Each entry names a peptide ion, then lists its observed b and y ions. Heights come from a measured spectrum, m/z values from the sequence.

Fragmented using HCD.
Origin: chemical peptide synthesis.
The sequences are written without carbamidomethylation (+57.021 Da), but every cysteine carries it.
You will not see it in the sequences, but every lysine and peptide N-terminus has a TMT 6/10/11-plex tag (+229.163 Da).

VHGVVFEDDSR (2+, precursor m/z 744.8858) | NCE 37
175.119 24 "y1"
262.151 100 "y2"
329.239 41 "b1"
361.232 7 "b5^2+"
377.178 31 "y3"
466.298 15 "b2"
492.205 9 "y4"
523.319 18 "b3"
580.770 5 "y10^2+"
622.387 22 "b4"
721.456 16 "b5"
768.316 6 "y6"
867.384 8 "y7"
868.524 4 "b6"
966.453 5 "y8"
997.567 3 "b7"
1023.474 20 "y9"
1112.594 6 "b8"
1160.533 19 "y10"
1227.621 6 "b9"

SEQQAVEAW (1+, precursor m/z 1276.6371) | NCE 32
317.202 8 "b1"
446.245 21 "b2"
574.303 32 "b3"
702.362 64 "b4"
703.341 1 "y6"
773.399 100 "b5"
872.468 71 "b6"
1001.510 90 "b7"
1072.547 38 "b8"

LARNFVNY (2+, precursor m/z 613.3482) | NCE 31
182.081 20 "y1"
296.124 34 "y2"
342.721 22 "b4^2+"
414.291 11 "b2"
416.256 34 "b5^2+"
465.790 51 "b6^2+"
522.811 100 "b7^2+"
570.393 9 "b3"
831.504 12 "b5"
883.442 29 "y7"
930.572 33 "b6"
1044.615 11 "b7"

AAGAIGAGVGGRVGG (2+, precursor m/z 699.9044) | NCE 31
133.061 2 "y2"
232.129 8 "y3"
301.174 6 "y7^2+"
301.207 100 "b1"
372.244 70 "b2"
388.230 4 "y4"
429.266 31 "b3"
445.252 5 "y5"
500.303 84 "b4"
502.273 20 "y6"
584.343 94 "b12^2+"
601.342 10 "y7"
613.387 78 "b5"
633.878 26 "b13^2+"
658.363 33 "y8"
662.388 18 "b14^2+"
670.409 42 "b6"
729.400 16 "y9"
741.446 39 "b7"
786.422 85 "y10"
798.467 42 "b8"
897.536 31 "b9"
899.506 35 "y11"
954.557 9 "b10"
970.543 19 "y12"
1011.578 7 "b11"
1027.564 53 "y13"
1098.601 60 "y14"

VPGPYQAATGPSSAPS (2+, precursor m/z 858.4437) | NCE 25
203.103 65 "y2"
274.140 8 "y3"
329.239 100 "b1"
361.172 1 "y4"
545.257 5 "y6"
602.278 4 "y7"
703.326 2 "y8"
743.429 3 "b5"
871.488 7 "b6"
942.525 10 "b7"
1013.562 23 "b8"
1114.609 23 "b9"
1171.631 15 "b10"
1442.748 3 "b13"
1513.785 14 "b14"

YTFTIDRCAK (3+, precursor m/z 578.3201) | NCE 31
304.175 6 "y3^2+"
376.276 35 "y1"
382.226 100 "y4^2+"
393.234 13 "b1"
447.313 24 "y2"
494.281 9 "b2"
546.805 5 "y7^2+"
563.808 19 "b7^2+"
607.344 31 "y3"
620.339 9 "y8^2+"
641.350 13 "b3"
643.824 5 "b8^2+"
670.863 22 "y9^2+"
679.342 3 "b9^2+"
742.397 31 "b4"
855.481 9 "b5"
970.508 45 "b6"

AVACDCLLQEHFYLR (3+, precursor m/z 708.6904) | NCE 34
175.119 62 "y1"
288.203 17 "y2"
301.207 16 "b1"
368.200 12 "y5^2+"
400.276 24 "b2"
451.266 33 "y3"
471.313 56 "b3"
553.293 16 "y8^2+"
598.335 48 "y4"
631.344 31 "b4"
735.394 64 "y5"
746.370 80 "b5"
747.364 19 "y11^2+"
864.436 58 "y6"
906.401 96 "b6"
975.476 28 "b14^2+"
992.495 100 "y7"
1019.485 52 "b7"
1105.579 48 "y8"
1132.569 14 "b8"

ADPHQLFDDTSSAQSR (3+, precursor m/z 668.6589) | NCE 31
175.119 6 "y1"
301.207 2 "b1"
325.677 6 "b4^2+"
389.706 31 "b5^2+"
390.210 7 "y3"
416.234 100 "b2"
446.248 12 "b6^2+"
461.247 2 "y4"
513.287 5 "b3"
519.782 2 "b7^2+"
548.279 3 "y5"
577.296 3 "b8^2+"
634.809 4 "b9^2+"
635.311 7 "y6"
650.346 13 "b4"
728.849 2 "b11^2+"
736.358 10 "y7"
746.345 8 "y13^2+"
794.871 45 "y14^2+"
851.385 10 "y8"
852.385 1 "y15^2+"
966.412 16 "y9"
1113.481 28 "y10"
1226.565 18 "y11"
1354.623 9 "y12"

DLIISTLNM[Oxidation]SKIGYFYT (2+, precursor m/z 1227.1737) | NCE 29
345.197 38 "b1"
458.281 38 "b2"
571.365 88 "b3"
684.449 75 "b4"
771.481 25 "b5"
845.994 38 "b11^2+"
872.529 12 "b6"
902.536 75 "b12^2+"
931.047 25 "b13^2+"
985.613 12 "b7"
1012.579 75 "b14^2+"
1086.113 100 "b15^2+"
1099.656 12 "b8"
1167.645 100 "b16^2+"
1207.656 12 "y8"
1468.734 12 "y10"
1769.898 12 "y13"